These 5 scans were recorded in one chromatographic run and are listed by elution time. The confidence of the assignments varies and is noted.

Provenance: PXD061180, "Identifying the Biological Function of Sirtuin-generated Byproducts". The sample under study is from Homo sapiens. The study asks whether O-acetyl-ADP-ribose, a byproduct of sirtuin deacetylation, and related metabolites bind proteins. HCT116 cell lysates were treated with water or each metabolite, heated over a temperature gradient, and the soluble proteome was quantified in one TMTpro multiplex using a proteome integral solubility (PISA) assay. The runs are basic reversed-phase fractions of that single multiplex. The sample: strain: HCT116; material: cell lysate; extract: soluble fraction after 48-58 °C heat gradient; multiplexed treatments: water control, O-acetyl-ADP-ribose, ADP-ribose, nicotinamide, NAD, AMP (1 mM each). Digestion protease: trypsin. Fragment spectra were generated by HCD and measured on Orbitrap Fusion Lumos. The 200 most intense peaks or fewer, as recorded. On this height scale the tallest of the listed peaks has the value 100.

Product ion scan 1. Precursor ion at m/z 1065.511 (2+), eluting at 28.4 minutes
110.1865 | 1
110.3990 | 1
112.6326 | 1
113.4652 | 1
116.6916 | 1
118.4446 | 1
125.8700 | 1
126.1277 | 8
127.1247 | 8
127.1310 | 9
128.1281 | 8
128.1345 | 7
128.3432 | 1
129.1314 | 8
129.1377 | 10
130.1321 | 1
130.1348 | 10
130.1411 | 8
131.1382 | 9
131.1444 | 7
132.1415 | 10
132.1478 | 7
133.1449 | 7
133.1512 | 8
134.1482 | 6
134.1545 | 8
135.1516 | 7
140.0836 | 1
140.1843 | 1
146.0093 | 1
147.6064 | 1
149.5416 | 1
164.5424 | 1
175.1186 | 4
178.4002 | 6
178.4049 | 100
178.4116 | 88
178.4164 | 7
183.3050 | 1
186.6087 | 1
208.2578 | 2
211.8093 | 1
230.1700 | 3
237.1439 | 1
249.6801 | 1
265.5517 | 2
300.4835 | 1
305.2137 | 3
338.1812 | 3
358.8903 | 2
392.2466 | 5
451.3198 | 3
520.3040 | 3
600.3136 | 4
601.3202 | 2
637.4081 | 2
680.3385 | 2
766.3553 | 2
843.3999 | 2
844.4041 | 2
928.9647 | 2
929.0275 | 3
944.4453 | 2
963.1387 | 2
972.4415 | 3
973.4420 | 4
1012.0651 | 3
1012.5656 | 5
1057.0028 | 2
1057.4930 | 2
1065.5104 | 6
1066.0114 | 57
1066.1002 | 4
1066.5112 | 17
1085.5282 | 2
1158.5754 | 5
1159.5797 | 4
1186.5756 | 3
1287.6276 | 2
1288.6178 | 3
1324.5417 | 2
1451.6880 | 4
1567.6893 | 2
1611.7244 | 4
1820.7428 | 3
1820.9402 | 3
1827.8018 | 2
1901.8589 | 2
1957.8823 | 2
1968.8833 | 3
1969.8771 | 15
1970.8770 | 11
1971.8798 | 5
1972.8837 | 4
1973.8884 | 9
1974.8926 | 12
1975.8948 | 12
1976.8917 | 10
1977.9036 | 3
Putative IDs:
1) [TMTpro]-SQC[Carbamidomethyl]YELTTNEYVYR | 90%
Matched intensity: 32%
Taxon: Homo sapiens
Order not shown by the fragments: N9-E10, Y11-V12
Peak assignments:
reporter: 130.1348
reporter: 129.1377
reporter: 132.1415
reporter: 131.1382
reporter: 127.1310
reporter: 127.1247
reporter: 134.1545
reporter: 133.1512
reporter: 128.1281
reporter: 130.1411
reporter: 129.1314
reporter: 126.1277
reporter: 131.1444
reporter: 135.1516
reporter: 128.1345
reporter: 133.1449
reporter: 132.1478
precursor(2+): 1065.5104
reporter: 134.1482
b_1: 392.2466
y_9: 1158.5754
y_4: 600.3136
y_9+i: 1159.5797
y_1: 175.1186
b_5+i: 973.4420
b_5: 972.4415
y_2: 338.1812
b_7: 1186.5756
b_2: 520.3040
cleaved tag: 305.2137
b_8: 1287.6276
b_4: 843.3999
b_6: 1085.5282
y_7: 944.4453
precursor-NH3(2+): 1057.0028
b_3: 680.3385
b_4+i: 844.4041
y_4+i: 601.3202
reporter: 130.1321

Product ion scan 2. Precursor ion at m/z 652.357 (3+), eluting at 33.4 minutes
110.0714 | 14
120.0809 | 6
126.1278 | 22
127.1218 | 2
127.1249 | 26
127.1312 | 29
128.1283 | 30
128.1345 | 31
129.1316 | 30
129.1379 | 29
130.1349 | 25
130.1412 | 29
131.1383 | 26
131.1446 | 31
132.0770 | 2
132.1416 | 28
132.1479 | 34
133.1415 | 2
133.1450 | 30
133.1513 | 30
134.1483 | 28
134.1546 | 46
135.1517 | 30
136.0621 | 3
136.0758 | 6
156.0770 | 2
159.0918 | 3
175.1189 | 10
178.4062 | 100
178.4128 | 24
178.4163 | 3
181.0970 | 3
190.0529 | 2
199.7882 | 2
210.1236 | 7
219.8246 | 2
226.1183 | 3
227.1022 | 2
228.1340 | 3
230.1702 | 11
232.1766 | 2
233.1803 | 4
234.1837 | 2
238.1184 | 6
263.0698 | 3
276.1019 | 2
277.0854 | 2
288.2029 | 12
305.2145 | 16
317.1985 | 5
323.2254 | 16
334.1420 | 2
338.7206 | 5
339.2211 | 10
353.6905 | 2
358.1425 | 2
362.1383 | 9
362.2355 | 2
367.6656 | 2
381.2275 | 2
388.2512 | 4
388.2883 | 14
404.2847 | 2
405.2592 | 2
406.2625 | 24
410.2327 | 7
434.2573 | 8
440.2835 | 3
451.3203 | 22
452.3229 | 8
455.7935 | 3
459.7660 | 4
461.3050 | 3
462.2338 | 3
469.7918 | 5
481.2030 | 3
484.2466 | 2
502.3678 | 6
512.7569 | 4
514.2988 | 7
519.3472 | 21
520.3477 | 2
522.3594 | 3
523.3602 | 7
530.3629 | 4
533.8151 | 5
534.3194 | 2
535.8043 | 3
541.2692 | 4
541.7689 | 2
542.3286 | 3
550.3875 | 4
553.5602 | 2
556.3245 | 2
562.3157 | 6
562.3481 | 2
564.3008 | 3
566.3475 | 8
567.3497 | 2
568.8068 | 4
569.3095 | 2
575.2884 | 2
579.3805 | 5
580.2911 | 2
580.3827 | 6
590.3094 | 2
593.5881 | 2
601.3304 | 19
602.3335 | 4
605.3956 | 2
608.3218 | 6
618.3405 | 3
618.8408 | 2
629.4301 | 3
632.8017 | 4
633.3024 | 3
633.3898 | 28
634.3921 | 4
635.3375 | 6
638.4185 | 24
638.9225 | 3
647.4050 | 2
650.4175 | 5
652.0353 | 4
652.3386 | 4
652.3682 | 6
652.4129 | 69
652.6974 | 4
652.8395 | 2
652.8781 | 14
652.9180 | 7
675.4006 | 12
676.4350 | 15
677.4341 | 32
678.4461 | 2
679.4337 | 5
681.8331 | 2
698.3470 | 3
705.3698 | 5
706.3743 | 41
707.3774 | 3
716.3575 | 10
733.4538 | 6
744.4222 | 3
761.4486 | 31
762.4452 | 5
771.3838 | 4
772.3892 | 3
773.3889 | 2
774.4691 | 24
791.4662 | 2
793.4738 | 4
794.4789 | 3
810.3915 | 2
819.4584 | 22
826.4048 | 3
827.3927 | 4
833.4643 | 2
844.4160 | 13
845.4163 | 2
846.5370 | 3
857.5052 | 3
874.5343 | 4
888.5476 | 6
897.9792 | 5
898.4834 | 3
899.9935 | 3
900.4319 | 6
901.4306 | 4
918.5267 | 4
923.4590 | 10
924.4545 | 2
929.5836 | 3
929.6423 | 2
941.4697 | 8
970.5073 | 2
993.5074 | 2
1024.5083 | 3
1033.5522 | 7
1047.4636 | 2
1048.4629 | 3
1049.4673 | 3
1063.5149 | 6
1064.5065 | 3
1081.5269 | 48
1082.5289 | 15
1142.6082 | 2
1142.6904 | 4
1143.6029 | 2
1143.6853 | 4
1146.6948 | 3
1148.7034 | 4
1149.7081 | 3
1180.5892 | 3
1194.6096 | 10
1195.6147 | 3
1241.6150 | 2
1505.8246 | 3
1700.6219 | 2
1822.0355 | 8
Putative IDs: not identified

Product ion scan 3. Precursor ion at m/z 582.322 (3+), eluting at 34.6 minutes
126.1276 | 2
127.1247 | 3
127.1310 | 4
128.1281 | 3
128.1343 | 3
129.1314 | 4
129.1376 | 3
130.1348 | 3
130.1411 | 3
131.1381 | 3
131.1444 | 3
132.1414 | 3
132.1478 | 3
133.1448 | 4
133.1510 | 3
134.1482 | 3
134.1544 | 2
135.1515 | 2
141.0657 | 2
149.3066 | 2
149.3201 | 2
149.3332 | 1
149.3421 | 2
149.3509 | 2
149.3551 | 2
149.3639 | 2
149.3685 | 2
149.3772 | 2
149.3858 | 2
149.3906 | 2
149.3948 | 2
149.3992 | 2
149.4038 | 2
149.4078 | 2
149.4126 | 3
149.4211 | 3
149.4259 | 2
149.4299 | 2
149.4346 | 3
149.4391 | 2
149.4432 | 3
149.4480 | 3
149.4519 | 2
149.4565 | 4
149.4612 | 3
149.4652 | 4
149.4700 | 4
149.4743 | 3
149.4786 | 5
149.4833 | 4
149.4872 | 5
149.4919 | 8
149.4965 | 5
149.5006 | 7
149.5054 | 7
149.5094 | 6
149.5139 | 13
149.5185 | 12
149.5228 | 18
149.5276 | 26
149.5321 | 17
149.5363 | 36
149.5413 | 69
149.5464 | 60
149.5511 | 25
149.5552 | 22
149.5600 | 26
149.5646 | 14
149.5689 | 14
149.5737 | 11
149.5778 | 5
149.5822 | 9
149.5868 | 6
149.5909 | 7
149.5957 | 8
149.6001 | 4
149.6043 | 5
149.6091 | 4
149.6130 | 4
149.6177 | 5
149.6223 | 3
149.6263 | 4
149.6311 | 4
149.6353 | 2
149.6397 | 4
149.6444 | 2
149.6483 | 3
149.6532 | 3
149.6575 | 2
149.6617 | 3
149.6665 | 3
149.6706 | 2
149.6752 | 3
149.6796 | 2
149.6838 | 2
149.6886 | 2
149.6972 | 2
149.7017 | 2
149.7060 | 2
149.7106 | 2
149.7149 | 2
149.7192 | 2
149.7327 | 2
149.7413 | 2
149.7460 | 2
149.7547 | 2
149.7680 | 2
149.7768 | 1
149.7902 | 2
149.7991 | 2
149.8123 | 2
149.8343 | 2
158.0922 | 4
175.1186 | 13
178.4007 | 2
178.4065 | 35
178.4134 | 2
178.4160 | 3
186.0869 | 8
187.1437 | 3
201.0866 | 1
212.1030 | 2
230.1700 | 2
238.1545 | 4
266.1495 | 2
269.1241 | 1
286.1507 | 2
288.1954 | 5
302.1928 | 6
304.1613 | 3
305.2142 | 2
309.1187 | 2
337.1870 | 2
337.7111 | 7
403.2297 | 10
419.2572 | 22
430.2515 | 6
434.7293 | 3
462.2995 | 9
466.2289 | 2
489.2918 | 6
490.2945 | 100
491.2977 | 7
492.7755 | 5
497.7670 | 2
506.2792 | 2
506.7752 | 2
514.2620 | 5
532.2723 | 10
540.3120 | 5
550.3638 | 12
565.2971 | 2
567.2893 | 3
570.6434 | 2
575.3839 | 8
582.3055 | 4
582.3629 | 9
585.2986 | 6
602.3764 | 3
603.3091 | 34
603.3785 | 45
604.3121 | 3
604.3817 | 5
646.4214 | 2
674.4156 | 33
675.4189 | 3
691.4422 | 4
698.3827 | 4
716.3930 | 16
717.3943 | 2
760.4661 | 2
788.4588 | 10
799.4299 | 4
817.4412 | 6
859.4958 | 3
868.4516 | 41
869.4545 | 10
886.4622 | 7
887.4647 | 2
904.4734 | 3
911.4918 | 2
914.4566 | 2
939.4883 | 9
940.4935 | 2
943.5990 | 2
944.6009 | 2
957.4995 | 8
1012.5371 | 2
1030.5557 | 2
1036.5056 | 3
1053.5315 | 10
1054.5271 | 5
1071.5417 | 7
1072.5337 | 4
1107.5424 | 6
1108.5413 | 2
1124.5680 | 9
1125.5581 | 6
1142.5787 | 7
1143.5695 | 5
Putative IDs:
1) [TMTpro]-NAIANAS[Dehydrated]TLAEVER | 70%
2) [TMTpro]-NAIANAST[Dehydrated]LAEVER | 20%
The site of the modification is ambiguous.
Taxon: Homo sapiens
Peak assignments for the leading candidate:
b_2: 490.2945
b_3: 603.3785
y_8-H2O: 868.4516
y_5: 603.3091
b_4: 674.4156
b_1: 419.2572
y_6: 716.3930
y_1: 175.1186
y_3: 403.2297
y_8-H2O+i: 869.4545
y_10-H2O: 1053.5315
b_5: 788.4588
y_4: 532.2723
a_2: 462.2995
y_11-H2O: 1124.5680
y_9-H2O: 939.4883
int(AN): 186.0869
a_3: 575.3839
y_9: 957.4995
y_8: 886.4622
y_10: 1071.5417
y_11: 1142.5787
b_2+i: 491.2977
y_7: 817.4412
y_5-H2O: 585.2986
y_4-H2O: 514.2620
y_10-H2O+i: 1054.5271
b_3+i: 604.3817
reporter: 129.1314
y_6-H2O: 698.3827
y_7-H2O: 799.4299
reporter: 127.1310
y_1-NH3: 158.0922
reporter: 133.1448
reporter: 128.1343
reporter: 131.1444
reporter: 128.1281
reporter: 131.1381
reporter: 130.1411
reporter: 133.1510
reporter: 132.1478
reporter: 132.1414
y_5+i: 604.3121
reporter: 134.1482
y_2: 304.1613
reporter: 130.1348
b_6: 859.4958
reporter: 127.1247
b_4+i: 675.4189
reporter: 129.1376
y_8-H2O(2+): 434.7293
int(AS[Dehydrated]): 141.0657
a_4: 646.4214
y_9-H2O+i: 940.4935
reporter: 134.1544
cleaved tag: 305.2142
b_7-NH3: 911.4918
b_8-NH3: 1012.5371
y_2-H2O: 286.1507
reporter: 135.1515
reporter: 126.1276
y_8+i: 887.4647
y_6+i: 717.3943
a_5: 760.4661
int(AE): 201.0866

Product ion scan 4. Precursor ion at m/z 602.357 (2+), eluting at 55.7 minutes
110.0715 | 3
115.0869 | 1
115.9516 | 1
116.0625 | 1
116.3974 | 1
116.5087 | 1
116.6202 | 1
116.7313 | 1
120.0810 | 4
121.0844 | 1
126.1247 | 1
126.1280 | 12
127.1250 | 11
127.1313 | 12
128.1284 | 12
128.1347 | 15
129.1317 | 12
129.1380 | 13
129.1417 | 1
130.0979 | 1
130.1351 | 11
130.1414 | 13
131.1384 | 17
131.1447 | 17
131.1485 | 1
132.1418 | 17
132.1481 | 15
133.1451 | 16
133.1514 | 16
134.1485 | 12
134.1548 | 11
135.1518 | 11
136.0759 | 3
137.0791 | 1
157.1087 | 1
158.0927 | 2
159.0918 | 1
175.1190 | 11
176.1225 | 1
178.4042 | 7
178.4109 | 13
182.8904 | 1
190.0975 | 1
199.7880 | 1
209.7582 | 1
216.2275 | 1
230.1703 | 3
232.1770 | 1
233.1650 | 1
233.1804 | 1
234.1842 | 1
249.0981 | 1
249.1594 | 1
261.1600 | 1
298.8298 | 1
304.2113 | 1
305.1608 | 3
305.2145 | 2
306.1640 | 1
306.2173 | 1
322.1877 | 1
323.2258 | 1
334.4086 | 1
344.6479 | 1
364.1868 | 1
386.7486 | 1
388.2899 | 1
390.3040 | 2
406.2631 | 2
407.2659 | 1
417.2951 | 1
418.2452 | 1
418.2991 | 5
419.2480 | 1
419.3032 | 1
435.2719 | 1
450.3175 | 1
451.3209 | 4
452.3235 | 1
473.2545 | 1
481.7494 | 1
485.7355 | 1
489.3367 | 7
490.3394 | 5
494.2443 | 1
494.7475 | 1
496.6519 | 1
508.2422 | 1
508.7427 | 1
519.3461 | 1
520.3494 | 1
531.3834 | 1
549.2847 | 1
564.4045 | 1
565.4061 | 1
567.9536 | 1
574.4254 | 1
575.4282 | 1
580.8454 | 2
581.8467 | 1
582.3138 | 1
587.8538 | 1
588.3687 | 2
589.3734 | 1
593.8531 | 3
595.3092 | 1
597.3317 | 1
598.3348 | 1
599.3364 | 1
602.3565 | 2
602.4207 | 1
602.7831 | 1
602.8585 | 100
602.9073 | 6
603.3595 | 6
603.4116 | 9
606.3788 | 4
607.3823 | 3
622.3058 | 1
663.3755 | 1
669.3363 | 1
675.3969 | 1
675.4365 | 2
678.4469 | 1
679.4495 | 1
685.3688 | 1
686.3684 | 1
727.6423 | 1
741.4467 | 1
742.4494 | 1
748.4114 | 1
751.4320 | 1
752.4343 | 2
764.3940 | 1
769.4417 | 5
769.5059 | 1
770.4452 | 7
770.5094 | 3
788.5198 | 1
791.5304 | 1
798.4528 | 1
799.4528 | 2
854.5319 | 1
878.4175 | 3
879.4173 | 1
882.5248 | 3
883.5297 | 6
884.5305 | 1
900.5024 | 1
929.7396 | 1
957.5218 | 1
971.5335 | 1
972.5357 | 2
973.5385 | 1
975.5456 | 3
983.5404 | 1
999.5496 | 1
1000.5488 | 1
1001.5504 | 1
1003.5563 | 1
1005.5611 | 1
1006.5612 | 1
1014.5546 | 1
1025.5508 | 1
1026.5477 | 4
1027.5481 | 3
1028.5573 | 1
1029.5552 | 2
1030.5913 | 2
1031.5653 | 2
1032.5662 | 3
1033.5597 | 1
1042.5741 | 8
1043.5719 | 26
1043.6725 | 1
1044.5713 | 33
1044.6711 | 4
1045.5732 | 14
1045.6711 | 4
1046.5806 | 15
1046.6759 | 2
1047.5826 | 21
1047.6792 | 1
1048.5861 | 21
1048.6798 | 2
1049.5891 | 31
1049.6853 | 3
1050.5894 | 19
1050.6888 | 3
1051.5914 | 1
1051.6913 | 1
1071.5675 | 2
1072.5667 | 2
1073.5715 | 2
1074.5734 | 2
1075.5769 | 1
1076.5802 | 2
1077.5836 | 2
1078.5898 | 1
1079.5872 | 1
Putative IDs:
1) [TMTpro]-TLSYLFR | 90%
Matched intensity: 38%
Taxon: Homo sapiens
Order not shown by the fragments: none
Peak assignments:
reporter: 132.1418
reporter: 131.1447
reporter: 131.1384
reporter: 133.1514
reporter: 133.1451
reporter: 128.1347
reporter: 132.1481
reporter: 130.1414
reporter: 129.1380
reporter: 128.1284
reporter: 134.1485
reporter: 129.1317
reporter: 127.1313
reporter: 126.1280
y_1: 175.1190
reporter: 130.1351
reporter: 135.1518
reporter: 134.1548
reporter: 127.1250
b_4: 769.4417
b_3: 606.3788
immonium F: 120.0810
y_2-NH3: 305.1608
b_3+i: 607.3823
immonium Y: 136.0759
b_5: 882.5248
b_1: 406.2631
cleaved tag: 305.2145
precursor(2+): 602.3565
y_1-NH3: 158.0927
b_3-H2O: 588.3687
y_2-NH3+i: 306.1640
a_4: 741.4467
y_2: 322.1877
b_4-H2O: 751.4320
y_3-NH3: 418.2452
a_4+i: 742.4494
y_1+i: 176.1225
immonium F+i: 121.0844
b_2: 519.3461
b_3-H2O+i: 589.3734
y_4: 598.3348
b_1+i: 407.2659
b_2+i: 520.3494
reporter: 131.1485
y_5: 685.3688
y_6: 798.4528
reporter: 126.1247
y_3: 435.2719
a_5: 854.5319
y_1-H2O: 157.1087
reporter: 129.1417
cleaved tag+i: 306.2173
immonium Y+i: 137.0791

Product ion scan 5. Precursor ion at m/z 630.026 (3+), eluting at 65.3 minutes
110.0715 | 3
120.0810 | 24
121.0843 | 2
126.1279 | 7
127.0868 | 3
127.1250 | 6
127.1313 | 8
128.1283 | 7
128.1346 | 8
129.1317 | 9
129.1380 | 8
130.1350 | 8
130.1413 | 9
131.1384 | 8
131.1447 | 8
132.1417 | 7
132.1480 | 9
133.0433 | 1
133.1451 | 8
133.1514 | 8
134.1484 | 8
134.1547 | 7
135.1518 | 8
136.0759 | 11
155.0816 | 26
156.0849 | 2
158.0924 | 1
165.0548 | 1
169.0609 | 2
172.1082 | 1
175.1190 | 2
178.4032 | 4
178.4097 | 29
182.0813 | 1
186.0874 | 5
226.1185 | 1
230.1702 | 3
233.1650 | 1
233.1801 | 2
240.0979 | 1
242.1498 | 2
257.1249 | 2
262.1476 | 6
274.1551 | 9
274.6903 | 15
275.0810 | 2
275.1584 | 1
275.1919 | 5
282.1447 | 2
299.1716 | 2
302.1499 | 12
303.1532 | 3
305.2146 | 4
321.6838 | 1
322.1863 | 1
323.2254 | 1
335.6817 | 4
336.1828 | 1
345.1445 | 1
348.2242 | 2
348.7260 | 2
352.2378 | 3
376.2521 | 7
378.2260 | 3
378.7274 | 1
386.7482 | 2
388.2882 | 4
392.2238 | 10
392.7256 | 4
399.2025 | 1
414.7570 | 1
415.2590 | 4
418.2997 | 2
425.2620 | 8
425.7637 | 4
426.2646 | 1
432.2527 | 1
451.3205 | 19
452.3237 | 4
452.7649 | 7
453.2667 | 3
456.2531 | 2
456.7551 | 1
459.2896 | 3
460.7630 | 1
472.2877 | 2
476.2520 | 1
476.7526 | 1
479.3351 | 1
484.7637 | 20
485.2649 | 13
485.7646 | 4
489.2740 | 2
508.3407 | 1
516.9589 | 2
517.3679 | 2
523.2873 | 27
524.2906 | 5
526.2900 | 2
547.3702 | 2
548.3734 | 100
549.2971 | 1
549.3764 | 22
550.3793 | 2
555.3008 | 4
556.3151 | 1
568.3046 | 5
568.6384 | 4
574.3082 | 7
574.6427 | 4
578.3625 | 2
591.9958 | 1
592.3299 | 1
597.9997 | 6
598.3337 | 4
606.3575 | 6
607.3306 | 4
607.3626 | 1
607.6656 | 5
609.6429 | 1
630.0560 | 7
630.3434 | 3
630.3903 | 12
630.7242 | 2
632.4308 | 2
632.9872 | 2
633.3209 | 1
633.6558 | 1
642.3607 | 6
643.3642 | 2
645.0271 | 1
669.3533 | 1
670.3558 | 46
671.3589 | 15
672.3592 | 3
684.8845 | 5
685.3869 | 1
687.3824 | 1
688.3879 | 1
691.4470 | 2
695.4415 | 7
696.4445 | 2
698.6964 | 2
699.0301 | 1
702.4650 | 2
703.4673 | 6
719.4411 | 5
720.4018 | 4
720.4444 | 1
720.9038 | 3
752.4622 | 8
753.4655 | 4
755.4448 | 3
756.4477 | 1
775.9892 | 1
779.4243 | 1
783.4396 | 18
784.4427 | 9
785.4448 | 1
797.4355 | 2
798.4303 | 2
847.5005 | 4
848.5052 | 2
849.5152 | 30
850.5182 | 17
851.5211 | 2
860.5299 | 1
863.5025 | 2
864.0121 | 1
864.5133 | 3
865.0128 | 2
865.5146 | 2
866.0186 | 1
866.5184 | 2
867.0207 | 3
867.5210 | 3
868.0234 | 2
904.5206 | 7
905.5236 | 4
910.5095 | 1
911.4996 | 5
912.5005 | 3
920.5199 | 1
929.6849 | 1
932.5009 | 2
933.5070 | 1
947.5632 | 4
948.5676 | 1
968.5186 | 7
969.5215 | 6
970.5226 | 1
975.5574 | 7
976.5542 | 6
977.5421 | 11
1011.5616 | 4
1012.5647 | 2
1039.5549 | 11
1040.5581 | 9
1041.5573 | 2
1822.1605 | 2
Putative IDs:
1) [TMTpro]-AM[Oxidation]FLQGAPGFPK[TMTpro] | 99%
Matched intensity: 67%
Taxon: Homo sapiens
Order not shown by the fragments: none
Peak assignments:
y_2: 548.3734
b_3: 670.3558
y_5: 849.5152
b_2: 523.2873
int(PG): 155.0816
immonium F: 120.0810
y_2+i: 549.3764
y_1: 451.3205
b_4: 783.4396
y_5+i: 850.5182
y_2(2+): 274.6903
b_3+i: 671.3589
int(PGF): 302.1499
b_7: 1039.5549
reporter: 129.1317
reporter: 130.1413
b_4+i: 784.4427
reporter: 132.1480
b_7+i: 1040.5581
reporter: 130.1350
reporter: 135.1518
reporter: 131.1384
reporter: 128.1346
reporter: 129.1380
reporter: 133.1514
reporter: 134.1484
reporter: 127.1313
reporter: 131.1447
y_5(2+): 425.2620
reporter: 133.1451
y_4: 752.4622
reporter: 132.1417
b_6: 968.5186
b_7-CH4SO: 975.5574
reporter: 134.1547
b_6-CH4SO: 904.5206
y_3: 695.4415
reporter: 128.1283
reporter: 126.1279
b_1: 376.2521
b_6+i: 969.5215
b_7-CH4SO+i: 976.5542
reporter: 127.1250
a_3: 642.3607
b_3-CH4SO: 606.3575
b_5: 911.4996
b_4-CH4SO: 719.4411
y_2(2+)+i: 275.1919
b_2+i: 524.2906
int(QG): 186.0874
y_4+i: 753.4655
b_6-CH4SO+i: 905.5236
y_5(2+)+i: 425.7637
a_7: 1011.5616
cleaved tag: 305.2146
y_1+i: 452.3237
b_5-CH4SO: 847.5005
a_4: 755.4448
int(PG-CO): 127.0868
b_5+i: 912.5005
b_3+2i: 672.3592
b_2-CH4SO: 459.2896
int(PGF)+i: 303.1532
a_7+i: 1012.5647
y_5+2i: 851.5211
int(QGA): 257.1249
int(LQ): 242.1498
b_7+2i: 1041.5573
y_3(2+): 348.2242
int(LQG): 299.1716
immonium F+i: 121.0843
y_3+i: 696.4445
a_3+i: 643.3642
y_2+2i: 550.3793
b_5-CH4SO+i: 848.5052
int(PG)+i: 156.0849
y_3(2+)+i: 348.7260
int(GAP): 226.1185
a_4+i: 756.4477
b_4-CH4SO+i: 720.4444
b_4+2i: 785.4448
int(PGFP): 399.2025
int(QG-CO): 158.0924
y_5(2+)+2i: 426.2646
b_3-CH4SO+i: 607.3626
b_6+2i: 970.5226